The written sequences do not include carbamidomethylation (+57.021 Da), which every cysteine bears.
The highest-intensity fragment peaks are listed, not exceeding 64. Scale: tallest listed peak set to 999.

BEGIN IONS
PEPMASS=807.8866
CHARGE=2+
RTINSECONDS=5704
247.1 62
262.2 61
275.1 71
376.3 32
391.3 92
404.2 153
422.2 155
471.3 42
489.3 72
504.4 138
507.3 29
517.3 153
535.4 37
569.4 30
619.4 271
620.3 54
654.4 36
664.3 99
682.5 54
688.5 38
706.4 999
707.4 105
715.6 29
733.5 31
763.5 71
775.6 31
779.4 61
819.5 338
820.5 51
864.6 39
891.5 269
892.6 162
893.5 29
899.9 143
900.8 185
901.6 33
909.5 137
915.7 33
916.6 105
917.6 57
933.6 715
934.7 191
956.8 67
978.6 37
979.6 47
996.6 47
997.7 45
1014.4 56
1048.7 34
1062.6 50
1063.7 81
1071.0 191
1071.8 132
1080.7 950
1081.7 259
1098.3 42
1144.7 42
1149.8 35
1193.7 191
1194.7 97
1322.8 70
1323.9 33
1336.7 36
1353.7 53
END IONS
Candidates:
1. EYEIFNLSDLESR (0.50)
2. EYEIFNISDLESR (0.50)
The sequence fits with Ile and with Leu.
Observed mass: 1613.759 Da
Explained peaks, assuming the first: 262.2 is y2, 275.1 is b2-H2O, 391.3 is y3, 404.2 is b3-H2O, 422.2 is b3, 504.4 is y4, 507.3 is a4, 517.3 is b4-H2O, 535.4 is b4, 619.4 is y5, 620.3 is y5 isotope, 654.4 is a5, 664.3 is b5-H2O, 682.5 is b5, 688.5 is y6-H2O, 706.4 is y6, 707.4 is y6 isotope, 779.4 is b6-NH3, 819.5 is y7, 820.5 is y7 isotope, 891.5 is b7-H2O, 892.6 is b7-H2O isotope, 909.5 is b7, 916.6 is y8-NH3, 917.6 is y8-NH3 isotope, 933.6 is y8, 934.7 is y8 isotope, 978.6 is b8-H2O, 979.6 is b8-NH3, 996.6 is b8, 1062.6 is y9-H2O, 1063.7 is y9-NH3, 1080.7 is y9, 1081.7 is y9 isotope, 1193.7 is y10, 1194.7 is y10 isotope, 1322.8 is y11, 1323.9 is y11 isotope, 1336.7 is b11-NH3, 1353.7 is b11

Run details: Species listed for the study: Mesomycoplasma hyopneumoniae 232 and Mycoplasma feriruminatoris. Recorded for this sample: strain: 232; material: cells; medium: Hayflick medium without glucose with 0.5% sodium pyruvate; time: 48 h growth. Protease used: trypsin. Recorded with CID fragmentation (instrument: LTQ Orbitrap Velos). Low-resolution MS/MS; allow 0.5 m/z on fragment masses.